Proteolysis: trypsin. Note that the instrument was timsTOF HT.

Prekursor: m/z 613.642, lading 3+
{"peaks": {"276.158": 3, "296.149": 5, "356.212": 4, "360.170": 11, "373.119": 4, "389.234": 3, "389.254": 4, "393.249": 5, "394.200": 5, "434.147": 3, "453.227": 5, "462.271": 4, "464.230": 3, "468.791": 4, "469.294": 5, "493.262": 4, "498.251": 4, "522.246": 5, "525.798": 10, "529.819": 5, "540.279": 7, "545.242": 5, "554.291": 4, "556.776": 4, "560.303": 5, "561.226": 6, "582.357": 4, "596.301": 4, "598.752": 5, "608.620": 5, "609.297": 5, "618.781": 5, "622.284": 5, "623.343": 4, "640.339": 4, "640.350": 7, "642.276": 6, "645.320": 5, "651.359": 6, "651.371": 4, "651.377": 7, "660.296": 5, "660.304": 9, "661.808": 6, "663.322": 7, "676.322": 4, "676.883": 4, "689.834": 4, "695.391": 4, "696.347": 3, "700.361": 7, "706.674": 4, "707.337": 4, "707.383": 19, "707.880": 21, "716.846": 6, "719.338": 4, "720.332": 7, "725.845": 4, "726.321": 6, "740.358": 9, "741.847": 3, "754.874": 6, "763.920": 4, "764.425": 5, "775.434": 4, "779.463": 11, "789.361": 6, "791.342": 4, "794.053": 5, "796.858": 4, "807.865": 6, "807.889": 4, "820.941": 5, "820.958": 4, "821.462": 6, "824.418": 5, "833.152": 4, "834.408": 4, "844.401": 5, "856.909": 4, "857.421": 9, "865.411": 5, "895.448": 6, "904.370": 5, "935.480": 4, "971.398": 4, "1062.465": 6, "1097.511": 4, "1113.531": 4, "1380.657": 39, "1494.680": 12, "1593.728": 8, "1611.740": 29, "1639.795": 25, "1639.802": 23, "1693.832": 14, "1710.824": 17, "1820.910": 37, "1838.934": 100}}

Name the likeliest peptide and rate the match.
* KAMDDVEDGVKYVIEK (0.99)

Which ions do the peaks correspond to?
{"276.158": "y2", "389.234": "y3", "651.371": "y5", "779.463": "y6", "525.798": "y9^2", "754.874": "y13^2", "1639.795": "y14", "1710.824": "y15", "561.226": "b5", "660.304": "b6", "904.370": "b8", "676.322": "b12^2", "725.845": "b13^2", "1693.832": "y15-17", "716.846": "b13-18^2"}

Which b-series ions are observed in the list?
b5, b6, b8, b12 and b13.

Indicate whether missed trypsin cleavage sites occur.
2 missed, following K1 and K11.

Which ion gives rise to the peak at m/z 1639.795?
mz=1639.795; ion=y14; description=the last 14 residues (MDDVEDGVKYVIEK), charge 1+